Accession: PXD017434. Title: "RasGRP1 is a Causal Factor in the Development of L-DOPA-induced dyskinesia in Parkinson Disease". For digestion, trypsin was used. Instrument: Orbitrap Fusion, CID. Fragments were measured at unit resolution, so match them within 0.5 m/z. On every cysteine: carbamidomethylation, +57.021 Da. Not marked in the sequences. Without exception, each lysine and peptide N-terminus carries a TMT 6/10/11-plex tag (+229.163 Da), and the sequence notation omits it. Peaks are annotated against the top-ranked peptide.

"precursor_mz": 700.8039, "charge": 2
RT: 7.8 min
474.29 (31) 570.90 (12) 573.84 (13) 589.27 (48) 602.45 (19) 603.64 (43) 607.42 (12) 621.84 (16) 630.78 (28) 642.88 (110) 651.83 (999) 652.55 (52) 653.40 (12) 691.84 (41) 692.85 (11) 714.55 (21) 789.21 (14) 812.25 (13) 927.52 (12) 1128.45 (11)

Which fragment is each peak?
b2 +ED 474.29 | b3 +D 589.27 | y7-H3PO4 714.55 | b9-H3PO4 1128.45 | precursor-H3PO4++ 651.83 | precursor-H2O++ 691.84

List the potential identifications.
EDDAES(+79.97)GGRR
Confidence in the match: 0.99
Next best: n/a

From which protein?
Band 4.1-like protein 1 (Epb41l1, Q9Z2H5), residues 456 to 465.

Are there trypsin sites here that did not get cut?
1: after R9.